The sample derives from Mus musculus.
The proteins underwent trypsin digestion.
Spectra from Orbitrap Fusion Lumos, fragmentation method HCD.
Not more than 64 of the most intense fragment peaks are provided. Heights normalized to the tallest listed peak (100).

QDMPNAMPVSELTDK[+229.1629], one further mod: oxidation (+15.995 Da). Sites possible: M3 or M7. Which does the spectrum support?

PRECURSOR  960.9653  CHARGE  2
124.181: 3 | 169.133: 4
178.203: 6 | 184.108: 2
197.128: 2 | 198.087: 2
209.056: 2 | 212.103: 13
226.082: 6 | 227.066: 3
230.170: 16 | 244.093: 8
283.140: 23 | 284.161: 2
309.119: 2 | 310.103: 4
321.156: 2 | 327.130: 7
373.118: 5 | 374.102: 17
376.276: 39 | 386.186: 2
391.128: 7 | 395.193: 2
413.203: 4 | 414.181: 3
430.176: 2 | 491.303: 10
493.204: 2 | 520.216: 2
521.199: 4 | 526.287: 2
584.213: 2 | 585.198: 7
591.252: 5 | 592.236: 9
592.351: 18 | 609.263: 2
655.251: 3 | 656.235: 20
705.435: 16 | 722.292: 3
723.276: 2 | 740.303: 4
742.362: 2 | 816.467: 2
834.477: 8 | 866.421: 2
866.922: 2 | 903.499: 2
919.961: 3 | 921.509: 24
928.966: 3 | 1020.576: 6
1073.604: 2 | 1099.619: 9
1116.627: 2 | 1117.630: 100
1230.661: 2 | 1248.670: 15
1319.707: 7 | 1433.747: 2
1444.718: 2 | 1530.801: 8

Modification site M3, peptide QDM[+15.9949]PNAMPVSELTDK[+229.1629]. Agreement with b3 at 391.128, y9 at 1248.670 and y12 at 1530.801 is found for M3 but not for M7.

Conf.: very high
Fragment annotation: 169.133 (int PV-CO), 184.108 (int PN-CO), 197.128 (int PV), 212.103 (int PN), 226.082 (b2-H2O), 227.066 (b2-NH3), 230.170 (tag ion), 244.093 (b2), 283.140 (int PNA), 284.161 (int PVS), 327.130 (b3-CH4SO), 373.118 (b3-H2O), 374.102 (b3-NH3), 376.276 (y1), 391.128 (b3), 413.203 (int PVSE), 414.181 (int PNAM), 430.176 (int M[+15.9949]PNA), 491.303 (y2), 526.287 (int PVSEL), 584.213 (b5-H2O), 585.198 (b5-NH3), 592.351 (y3), 609.263 (b6-CH4SO), 655.251 (b6-H2O), 656.235 (b6-NH3), 705.435 (y4), 740.303 (b7-CH4SO), 816.467 (y5-H2O), 834.477 (y5), 903.499 (y6-H2O), 921.509 (y6), 928.966 (precursor-CH4SO^2+), 1020.576 (y7), 1099.619 (y8-H2O), 1117.630 (y8), 1230.661 (y9-H2O), 1248.670 (y9), 1319.707 (y10), 1433.747 (y11), 1530.801 (y12)